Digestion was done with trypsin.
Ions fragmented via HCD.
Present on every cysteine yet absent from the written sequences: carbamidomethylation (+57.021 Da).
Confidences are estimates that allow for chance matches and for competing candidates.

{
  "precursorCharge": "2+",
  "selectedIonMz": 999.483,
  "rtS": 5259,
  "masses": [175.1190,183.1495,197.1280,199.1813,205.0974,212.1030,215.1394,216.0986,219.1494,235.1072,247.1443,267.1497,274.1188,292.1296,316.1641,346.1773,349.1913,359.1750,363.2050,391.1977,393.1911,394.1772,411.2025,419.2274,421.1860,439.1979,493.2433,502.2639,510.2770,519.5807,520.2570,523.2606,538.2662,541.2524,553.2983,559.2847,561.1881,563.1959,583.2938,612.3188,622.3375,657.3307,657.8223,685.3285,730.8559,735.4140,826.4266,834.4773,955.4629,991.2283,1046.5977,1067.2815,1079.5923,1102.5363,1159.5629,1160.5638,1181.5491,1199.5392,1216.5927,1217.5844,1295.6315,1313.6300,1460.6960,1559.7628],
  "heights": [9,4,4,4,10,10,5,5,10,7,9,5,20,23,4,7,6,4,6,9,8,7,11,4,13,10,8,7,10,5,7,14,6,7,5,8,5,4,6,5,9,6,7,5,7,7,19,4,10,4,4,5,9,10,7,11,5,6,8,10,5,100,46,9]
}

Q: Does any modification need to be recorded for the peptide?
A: Nope.

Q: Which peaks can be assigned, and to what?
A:
mz,ion
175.1190,y1 +R
583.2938,y4 +NFF
826.4266,y7 +SGV
955.4629,y8 +E
1102.5363,y9 +F
1313.6300,y11 +PN
1460.6960,y12 +F
730.8559,y12^2
1559.7628,y13 +V
205.0974,b2 +FG
292.1296,b3 +S
439.1979,b4 +F
538.2662,b5 +V
685.3285,b6 +F
1199.5392,y10-NH3
274.1188,b3-H2O
421.1860,b4-H2O
520.2570,b5-H2O
411.2025,a4
212.1030,internal PN
219.1494,internal FV-CO
235.1072,internal SF
247.1443,internal FV
391.1977,internal GSFV

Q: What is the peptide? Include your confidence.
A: FGSFVFPNFESGVNFFR
Conf.: confident, 99%

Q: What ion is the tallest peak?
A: m/z 1313.6300 is labelled y11, which refers to the last 11 residues (PNFESGVNFFR), charge 1+.

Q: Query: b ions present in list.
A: b2, b3, b4, b5 and b6.

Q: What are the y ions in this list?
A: y1, y4, y7, y8, y9, y11, y12 and y13.